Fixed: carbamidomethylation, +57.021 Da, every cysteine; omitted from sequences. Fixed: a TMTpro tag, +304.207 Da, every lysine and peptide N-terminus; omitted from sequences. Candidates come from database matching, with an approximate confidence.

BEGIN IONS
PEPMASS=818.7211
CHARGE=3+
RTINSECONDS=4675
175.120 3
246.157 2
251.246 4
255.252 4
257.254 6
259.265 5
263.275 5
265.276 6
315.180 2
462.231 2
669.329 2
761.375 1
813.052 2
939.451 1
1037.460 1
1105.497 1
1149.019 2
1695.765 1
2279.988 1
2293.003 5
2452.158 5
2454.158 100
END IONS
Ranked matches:
1) GDRCEDLSVNQDLADTDAR [0.90]
Backbone bonds with an ion: 6 of 18; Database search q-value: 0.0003; Stretches of unproven order: G1-D6, L7-D12, L13-A14, T16-D17
Annotation:
precursor: 2454.158
y1: 175.120
precursor-NH3^3: 813.052
y4: 462.231
y2: 246.157
b14^2: 939.451
y7: 761.375
b6: 1037.460

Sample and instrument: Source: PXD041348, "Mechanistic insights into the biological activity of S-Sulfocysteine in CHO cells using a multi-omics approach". The analysed material came from Cricetulus griseus. Experimental condition: run type: fraction series; strain: CHO-K1 GS; material: cells; extract: tryptic peptides, high pH reversed-phase fraction; fraction: fraction 1. The proteins had been digested by trypsin. For these measurements the instrument was timsTOF Pro.